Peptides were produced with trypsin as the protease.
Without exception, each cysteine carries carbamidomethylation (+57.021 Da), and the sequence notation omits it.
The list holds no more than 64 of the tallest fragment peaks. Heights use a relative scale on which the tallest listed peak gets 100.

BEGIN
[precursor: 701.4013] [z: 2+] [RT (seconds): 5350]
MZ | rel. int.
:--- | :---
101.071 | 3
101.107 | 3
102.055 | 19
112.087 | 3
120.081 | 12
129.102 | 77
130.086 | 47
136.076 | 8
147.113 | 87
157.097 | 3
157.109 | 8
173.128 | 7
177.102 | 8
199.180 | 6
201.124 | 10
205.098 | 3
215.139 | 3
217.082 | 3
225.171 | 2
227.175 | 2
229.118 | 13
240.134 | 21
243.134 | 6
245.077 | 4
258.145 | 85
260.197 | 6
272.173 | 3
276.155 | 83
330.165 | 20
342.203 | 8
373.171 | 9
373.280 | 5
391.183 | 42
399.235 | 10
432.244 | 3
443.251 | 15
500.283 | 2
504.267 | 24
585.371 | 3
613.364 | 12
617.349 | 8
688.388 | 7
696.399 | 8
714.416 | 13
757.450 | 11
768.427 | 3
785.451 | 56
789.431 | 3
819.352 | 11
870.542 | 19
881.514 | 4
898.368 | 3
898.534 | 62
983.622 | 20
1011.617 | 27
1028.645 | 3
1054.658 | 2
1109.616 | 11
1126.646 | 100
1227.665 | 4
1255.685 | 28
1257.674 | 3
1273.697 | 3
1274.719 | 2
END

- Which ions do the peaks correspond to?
  101.107 imm K
102.055 imm E
112.087 imm R-NH3
129.102 y1-H2O
130.086 y1-NH3
147.113 y1
199.180 LL-CO internal
201.124 LD-CO internal
215.139 TI internal
217.082 DE-CO internal
227.175 LL internal
229.118 LD internal
243.134 IE internal
245.077 DE internal
258.145 y2-H2O
276.155 y2
342.203 LLD internal
373.171 y3-H2O
391.183 y3
399.235 b3
443.251 y8-NH3^2
500.283 b4
504.267 y4
585.371 a5
613.364 b5
617.349 y5
688.388 y6
696.399 b6-H2O
714.416 b6
768.427 b7-NH3
785.451 b7
789.431 y7
870.542 a8
881.514 b8-NH3
898.534 b8
983.622 a9
1011.617 b9
1109.616 b10-NH3
1126.646 b10
1255.685 b11

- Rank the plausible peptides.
  RIETITALLDEK 0.99

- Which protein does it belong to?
  Ribosomal silencing factor RsfS (rsfS, A0AAW8XEF1, Helicobacter pylori), residues 4 to 15.

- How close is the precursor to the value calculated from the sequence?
  Error in ppm: +0.4 (calculated m/z 701.4010).

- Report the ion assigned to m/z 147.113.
  m/z 147.113 is identified as y1, representing the last residue (K), charge 1+.

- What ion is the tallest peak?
  You are looking at b10 at m/z 1126.646, which corresponds to the first 10 residues (RIETITALLD), charge 1+.